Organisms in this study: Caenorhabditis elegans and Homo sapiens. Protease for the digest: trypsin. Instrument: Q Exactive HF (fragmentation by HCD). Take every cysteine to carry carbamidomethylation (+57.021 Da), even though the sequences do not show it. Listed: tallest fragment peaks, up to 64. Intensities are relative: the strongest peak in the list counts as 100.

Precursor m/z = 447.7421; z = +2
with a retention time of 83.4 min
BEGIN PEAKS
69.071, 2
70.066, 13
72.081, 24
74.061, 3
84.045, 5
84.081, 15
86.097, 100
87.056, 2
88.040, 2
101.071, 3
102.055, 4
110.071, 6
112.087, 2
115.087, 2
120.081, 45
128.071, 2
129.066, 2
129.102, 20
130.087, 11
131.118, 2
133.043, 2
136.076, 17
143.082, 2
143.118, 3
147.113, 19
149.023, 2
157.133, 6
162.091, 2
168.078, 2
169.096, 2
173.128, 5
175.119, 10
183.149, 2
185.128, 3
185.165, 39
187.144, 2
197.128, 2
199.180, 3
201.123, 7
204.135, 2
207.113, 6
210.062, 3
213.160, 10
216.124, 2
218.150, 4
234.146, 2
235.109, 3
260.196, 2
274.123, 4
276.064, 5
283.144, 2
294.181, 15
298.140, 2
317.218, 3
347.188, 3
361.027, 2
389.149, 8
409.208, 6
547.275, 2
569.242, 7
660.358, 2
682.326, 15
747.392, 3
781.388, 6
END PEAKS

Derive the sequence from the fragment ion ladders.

The precursor at m/z 447.7421 with charge 2+ has a neutral mass of 893.470 Da.

y series, reading in from the C-terminus, initial value water plus a proton (19.018):
y1 147.113: +128.095 = K
y2 294.181: +147.068 = F
y3 409.208: +115.027 = D
y4 569.242: +160.034 = C(+57.02)
y5 682.326: +113.084 = L/I
y6 781.388: +99.062 = V
From the last y ion to the intact peptide (MH+): 113.09 = L/I

The peptide IVLCDFK is the match, with a theoretical mass of 893.468 Da. The steps do not tell L from I, so the letters chosen there are not shown by the ladders.

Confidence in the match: 0.99
Assigned peaks: immonium V at 72.081; immonium K-17 at 84.081; immonium L/I at 86.097; immonium D at 88.040; immonium F at 120.081; y1-18 at 129.102; y1-17 at 130.087; immonium C(cam) at 133.043; y1 at 147.113; a2 at 185.165; b2 at 213.160; internal LC at 274.123; internal CD at 276.064; y2 at 294.181; internal LCD at 389.149; y3 at 409.208; y4 at 569.242; y5 at 682.326; y6 at 781.388